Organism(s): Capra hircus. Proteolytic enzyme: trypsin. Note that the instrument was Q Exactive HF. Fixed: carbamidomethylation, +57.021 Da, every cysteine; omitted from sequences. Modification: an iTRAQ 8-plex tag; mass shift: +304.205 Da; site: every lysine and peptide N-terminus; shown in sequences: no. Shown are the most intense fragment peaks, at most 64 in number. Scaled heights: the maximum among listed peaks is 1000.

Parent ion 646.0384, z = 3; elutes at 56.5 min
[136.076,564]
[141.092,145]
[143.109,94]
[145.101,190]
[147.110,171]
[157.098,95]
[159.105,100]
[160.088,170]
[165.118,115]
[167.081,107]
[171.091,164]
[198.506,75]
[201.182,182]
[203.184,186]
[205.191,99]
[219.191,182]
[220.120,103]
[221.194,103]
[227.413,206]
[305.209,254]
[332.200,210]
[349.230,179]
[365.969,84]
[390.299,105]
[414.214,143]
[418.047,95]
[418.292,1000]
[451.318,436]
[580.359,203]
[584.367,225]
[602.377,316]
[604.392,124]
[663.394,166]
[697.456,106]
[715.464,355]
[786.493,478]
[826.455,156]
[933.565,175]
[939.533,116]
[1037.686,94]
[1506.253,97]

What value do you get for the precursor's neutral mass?
The calculation (m/z − 1.00728) × 3 returns 1935.093 Da.

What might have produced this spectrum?
LPSLAFLYM(ox)EK (prob. 0.99)

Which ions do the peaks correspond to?
mz,ion
136.076,Y immonium
305.209,cleaved tag
390.299,a1
418.292,b1
451.318,y1
580.359,y2
584.367,b3-H2O
602.377,b3
663.394,y3-CH4SO
697.456,b4-H2O
715.464,b4
786.493,b5
826.455,y4-CH4SO
933.565,b6
939.533,y5-CH4SO

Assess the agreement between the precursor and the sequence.
Error -3.5 ppm vs. calculated m/z 646.0406.

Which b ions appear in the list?
b1, b3, b4, b5 and b6.